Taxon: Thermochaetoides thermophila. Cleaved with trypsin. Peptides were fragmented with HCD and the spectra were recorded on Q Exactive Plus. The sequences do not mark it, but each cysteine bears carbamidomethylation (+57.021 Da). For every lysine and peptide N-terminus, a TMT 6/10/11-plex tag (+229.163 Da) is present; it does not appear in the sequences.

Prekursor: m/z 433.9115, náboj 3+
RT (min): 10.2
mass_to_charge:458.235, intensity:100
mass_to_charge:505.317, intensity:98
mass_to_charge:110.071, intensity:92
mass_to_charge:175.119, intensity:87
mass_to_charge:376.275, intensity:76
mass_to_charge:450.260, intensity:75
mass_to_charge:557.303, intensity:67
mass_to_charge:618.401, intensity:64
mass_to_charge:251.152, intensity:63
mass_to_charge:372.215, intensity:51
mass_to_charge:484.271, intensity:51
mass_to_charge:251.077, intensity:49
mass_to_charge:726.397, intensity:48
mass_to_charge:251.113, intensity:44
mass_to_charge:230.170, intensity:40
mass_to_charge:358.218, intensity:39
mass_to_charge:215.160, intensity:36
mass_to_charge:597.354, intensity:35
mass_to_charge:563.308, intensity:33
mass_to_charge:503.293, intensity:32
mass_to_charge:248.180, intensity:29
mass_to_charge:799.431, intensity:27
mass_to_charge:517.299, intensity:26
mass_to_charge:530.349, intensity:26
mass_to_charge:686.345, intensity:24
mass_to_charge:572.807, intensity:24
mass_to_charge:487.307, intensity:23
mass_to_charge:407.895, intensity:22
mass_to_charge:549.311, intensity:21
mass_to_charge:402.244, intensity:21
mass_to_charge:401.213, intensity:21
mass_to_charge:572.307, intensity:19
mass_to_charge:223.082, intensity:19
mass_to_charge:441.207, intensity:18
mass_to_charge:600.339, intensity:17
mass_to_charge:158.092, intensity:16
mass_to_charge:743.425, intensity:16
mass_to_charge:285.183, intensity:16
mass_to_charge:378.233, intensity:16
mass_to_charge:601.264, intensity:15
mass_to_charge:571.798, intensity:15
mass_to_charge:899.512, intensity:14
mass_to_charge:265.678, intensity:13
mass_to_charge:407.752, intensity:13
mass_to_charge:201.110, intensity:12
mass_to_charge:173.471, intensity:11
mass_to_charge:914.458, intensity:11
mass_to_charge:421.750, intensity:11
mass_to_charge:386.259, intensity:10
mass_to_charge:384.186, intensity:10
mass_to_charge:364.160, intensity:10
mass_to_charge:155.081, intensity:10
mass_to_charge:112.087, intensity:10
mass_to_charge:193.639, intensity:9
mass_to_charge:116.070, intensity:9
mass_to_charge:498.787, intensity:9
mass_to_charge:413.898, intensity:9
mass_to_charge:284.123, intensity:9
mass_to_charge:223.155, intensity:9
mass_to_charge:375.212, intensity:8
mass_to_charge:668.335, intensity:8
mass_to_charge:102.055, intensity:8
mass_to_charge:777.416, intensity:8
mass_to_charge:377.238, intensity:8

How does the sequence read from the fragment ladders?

The neutral mass is 1298.713 Da for the 3+ precursor at m/z 433.9115.

y ions read from the C-terminal end; the starting point is water plus a proton (19.018):
y1 175.119: +156.101 = R
y3 401.213: +226.094 = a gap that may be E + P (this step gives no order)
y4 458.235: +57.022 = G
y5 557.303: +99.068 = V
y6 686.345: +129.042 = E
y7 799.431: +113.086 = L/I
y8 914.458: +115.027 = D
What remains between the final y ion and the whole peptide (MH+)? 385.26 = R with the terminal +229.16

The b series is read from the N-terminus and starts from a proton (1.007):
b? 743.425: +742.418 = unidentified residues
b? 899.512: +156.087 = a gap that may be R, or G + V (this step gives no order)
The whole peptide (MH+ - H2O) lies 382.20 above the last b ion, matching unidentified residues

These singly charged ions give only part of the sequence: RDLEVG[226.094]R. Any L could be I.

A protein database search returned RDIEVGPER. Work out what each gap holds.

- PE: calculated 226.095, observed 226.094
Its calculated mass is 1298.715 Da, and the precursor gives 1298.713.

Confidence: near certain
Assignments: 102.06 [imm. E] | 112.09 [imm. R-NH3] | 155.08 [int GP] | 158.09 [y1-NH3] | 175.12 [y1] | 193.64 [b1²⁺] | 201.11 [y3²⁺] | 230.17 [cleaved tag] | 251.15 [b2²⁺] | 284.12 [int GPE] | 372.22 [b4²⁺] | 384.19 [y3-NH3] | 401.21 [y3] | 421.75 [b5²⁺] | 441.21 [y4-NH3] | 450.26 [b6²⁺] | 458.24 [y4] | 484.27 [b2-NH3] | 498.79 [b7²⁺] | 557.30 [y5] | 563.31 [b8²⁺] | 597.35 [b3-NH3] | 668.34 [y6-H2O] | 686.35 [y6] | 726.40 [b4-NH3] | 743.43 [b4] | 799.43 [y7] | 899.51 [b6] | 914.46 [y8]